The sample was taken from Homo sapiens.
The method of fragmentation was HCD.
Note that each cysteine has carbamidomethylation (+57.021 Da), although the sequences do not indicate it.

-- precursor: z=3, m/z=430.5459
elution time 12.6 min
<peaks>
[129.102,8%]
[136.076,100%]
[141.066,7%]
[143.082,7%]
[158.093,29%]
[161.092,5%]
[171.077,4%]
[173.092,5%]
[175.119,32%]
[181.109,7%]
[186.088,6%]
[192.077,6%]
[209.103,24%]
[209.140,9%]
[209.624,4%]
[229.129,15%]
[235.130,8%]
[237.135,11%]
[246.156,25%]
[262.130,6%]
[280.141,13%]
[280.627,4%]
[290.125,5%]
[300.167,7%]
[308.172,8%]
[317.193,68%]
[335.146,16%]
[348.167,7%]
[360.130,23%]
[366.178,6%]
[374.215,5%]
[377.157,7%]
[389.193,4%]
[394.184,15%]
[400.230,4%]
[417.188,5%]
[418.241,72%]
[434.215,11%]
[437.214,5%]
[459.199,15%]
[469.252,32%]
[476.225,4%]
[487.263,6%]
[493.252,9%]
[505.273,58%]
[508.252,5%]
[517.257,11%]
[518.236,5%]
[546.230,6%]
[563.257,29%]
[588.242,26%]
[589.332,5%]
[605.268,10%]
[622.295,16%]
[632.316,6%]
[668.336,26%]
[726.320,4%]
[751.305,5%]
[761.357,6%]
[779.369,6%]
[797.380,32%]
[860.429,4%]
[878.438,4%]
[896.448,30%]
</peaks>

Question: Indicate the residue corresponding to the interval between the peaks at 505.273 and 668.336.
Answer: A residue mass of 163.063, that of tyrosine (Y), matches the observed gap of 163.063.

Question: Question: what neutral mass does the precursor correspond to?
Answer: M = (m/z − 1.00728) × 3 = 1288.616 Da.

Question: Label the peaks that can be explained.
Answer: y1 175.119, y2 246.156, y3 317.193, y4 418.241, y4²⁺ 209.624, y5 505.273, y6 668.336, y7 797.380, y8 896.448, y9²⁺ 517.257, b2 186.088, b4 394.184, b5 493.252, b6 622.295, y3-NH3 300.167, y4-H2O 400.230, y5-H2O 487.263, y7-H2O 779.369, y8-H2O 878.438, y9-H2O²⁺ 508.252, b4-NH3 377.157, b5-NH3 476.225, b6-NH3 605.268, a2 158.093, a3 229.129, int AA 143.082, int TA 173.092, int AH-CO 181.109, int AH 209.103, int HV-CO 209.140, int HV 237.135, int AAH 280.141, int AHV 308.172, int HVE-H2O 348.167, int HVE 366.178, int AHVE 437.214, imm(Y) 136.076

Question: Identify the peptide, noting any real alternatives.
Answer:
- NAAHVEYSTAAR, probability 99%